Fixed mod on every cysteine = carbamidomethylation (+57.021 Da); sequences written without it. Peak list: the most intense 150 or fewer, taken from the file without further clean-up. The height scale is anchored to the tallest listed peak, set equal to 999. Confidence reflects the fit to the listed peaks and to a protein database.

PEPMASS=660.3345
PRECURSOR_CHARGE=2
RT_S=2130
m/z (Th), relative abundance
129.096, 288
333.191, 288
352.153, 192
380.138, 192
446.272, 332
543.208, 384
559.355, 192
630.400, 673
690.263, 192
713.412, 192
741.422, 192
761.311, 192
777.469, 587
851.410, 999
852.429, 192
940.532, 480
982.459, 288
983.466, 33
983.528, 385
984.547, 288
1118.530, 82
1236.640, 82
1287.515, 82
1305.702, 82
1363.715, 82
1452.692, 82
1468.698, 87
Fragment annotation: 333.191 (y3 +GTR); 446.272 (y4 +I); 559.355 (y5 +I); 630.400 (y6 +A); 777.469 (y7 +F); 940.532 (y8 +Y); 543.208 (b4); 761.311 (b6 +FA); 352.153 (a3)
Interpretation: (+42.01)-SSYYFAIIGTR
Reliability: confident
Molecular formula: C62H90N14O18 | Calculated mass: 1318.6558 Da | Mass error: -1.0 ppm | Share of listed intensity explained: 46% | Bonds covered: 6 of 10 | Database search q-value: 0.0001 | Measured neutral mass: 1318.654 Da | Order not fixed by the main ion series: S1-Y3, G9-R11

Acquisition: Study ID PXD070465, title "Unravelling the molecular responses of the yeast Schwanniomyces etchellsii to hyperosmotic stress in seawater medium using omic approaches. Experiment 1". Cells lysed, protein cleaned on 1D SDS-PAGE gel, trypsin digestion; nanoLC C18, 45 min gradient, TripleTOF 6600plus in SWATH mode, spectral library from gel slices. Sample conditions: organism: Schwanniomyces etchellsii; strain: CECT 11406; material: yeast cells. Protease: trypsin. Note that the instrument was TripleTOF 6600+.